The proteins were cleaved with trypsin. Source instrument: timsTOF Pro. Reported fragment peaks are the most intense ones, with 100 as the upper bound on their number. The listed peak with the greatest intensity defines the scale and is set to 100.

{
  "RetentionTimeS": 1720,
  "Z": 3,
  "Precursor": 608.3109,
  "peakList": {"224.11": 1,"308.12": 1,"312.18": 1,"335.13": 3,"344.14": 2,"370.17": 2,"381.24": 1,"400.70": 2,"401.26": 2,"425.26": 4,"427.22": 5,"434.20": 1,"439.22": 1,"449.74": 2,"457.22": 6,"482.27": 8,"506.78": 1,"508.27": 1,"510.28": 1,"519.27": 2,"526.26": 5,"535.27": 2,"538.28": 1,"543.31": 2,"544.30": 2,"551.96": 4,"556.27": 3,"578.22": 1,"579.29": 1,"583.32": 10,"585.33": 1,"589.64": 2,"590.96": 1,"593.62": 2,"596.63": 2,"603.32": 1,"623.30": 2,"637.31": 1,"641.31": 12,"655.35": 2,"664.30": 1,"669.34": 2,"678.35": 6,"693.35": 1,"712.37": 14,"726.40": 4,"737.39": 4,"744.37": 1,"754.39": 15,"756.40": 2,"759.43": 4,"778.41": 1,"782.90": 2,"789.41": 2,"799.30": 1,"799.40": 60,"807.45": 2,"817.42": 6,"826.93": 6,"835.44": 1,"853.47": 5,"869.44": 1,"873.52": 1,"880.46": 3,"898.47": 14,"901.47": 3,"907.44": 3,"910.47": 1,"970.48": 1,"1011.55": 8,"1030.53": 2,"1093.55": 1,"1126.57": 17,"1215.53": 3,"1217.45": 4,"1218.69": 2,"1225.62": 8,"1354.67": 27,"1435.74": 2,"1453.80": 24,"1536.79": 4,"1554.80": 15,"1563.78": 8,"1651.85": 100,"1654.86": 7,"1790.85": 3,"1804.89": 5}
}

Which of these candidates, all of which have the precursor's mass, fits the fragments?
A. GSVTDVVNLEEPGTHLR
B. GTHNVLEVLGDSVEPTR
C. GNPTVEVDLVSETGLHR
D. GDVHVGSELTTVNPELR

C (GNPTVEVDLVSETGLHR). Number of matched b and y ions: 2 for A, 1 for B, 14 for C and 0 for D.

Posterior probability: 99%
Identified fragments:
  312.18 y2 +HR
  425.26 y3 +L
  482.27 y4 +G
  583.32 y5 +T
  712.37 y6 +E
  799.40 y7 +S
  898.47 y8 +V
  449.74 y8++
  1011.55 y9 +L
  1126.57 y10 +D
  1225.62 y11 +V
  1354.67 y12 +E
  1554.80 y14 +TV
  1651.85 y15 +P
  370.17 b4
  880.46 y8-H2O
  669.34 y12-NH3++
  1435.74 y13-H2O
  1536.79 y14-H2O
  817.42 y15-H2O++
  907.44 b9-H2O
  1093.55 b11-H2O
  344.14 internal EVD
  427.22 internal PTVE
  457.22 internal EVDL
  641.31 internal PTVEVD